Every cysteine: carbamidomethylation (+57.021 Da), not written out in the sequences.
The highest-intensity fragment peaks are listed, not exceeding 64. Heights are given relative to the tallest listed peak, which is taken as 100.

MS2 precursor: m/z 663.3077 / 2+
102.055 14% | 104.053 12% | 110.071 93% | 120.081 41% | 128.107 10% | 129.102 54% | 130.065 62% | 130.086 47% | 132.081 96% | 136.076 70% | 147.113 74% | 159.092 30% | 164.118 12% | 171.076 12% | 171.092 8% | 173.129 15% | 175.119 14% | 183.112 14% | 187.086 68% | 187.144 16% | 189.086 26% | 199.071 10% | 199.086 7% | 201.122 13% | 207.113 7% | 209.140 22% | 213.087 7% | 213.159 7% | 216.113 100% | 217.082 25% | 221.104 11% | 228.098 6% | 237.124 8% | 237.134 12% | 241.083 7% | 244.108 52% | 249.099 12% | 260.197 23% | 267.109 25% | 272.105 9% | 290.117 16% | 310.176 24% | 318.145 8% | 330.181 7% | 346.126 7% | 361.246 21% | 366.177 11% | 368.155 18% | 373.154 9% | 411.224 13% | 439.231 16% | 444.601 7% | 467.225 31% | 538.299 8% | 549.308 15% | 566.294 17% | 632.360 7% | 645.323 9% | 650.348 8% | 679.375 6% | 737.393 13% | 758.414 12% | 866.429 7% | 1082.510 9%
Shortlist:
1. GWSEESTGMTLK (secure)
Formula: C56H88N14O21S
Calculated mass: 1324.5969 Da
Mass error: +3.0 ppm
Share of listed intensity explained: 35%
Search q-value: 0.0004
Protein's organism: Clonorchis sinensis
Observed mass: 1324.601 Da
Stretches of unproven order: G1-W2, S3-E4, G8-M9
Ion assignments:
216.113	a2+
147.113	y1+
129.102	y1-H2O+
244.108	b2+
130.086	y1-NH3+
159.092	imm W
260.197	y2+
361.246	y3+
290.117	int(TGM)
549.308	y5+
102.055	imm E
737.393	y7+
104.053	imm M
272.105	int(TGM-H2O)
1082.510	y10+
650.348	y6+
866.429	y8+
346.126	int(SEE)

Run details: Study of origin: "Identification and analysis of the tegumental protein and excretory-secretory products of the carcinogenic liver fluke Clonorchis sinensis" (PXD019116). The study covers Rattus norvegicus and Clonorchis sinensis. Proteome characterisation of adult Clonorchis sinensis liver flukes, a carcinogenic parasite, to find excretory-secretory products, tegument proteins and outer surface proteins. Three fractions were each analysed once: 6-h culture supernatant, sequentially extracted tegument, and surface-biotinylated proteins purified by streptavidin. Conditions of this sample: time: adult stage. Proteolytic enzyme: trypsin. Mass spectrometer: LTQ Orbitrap Elite.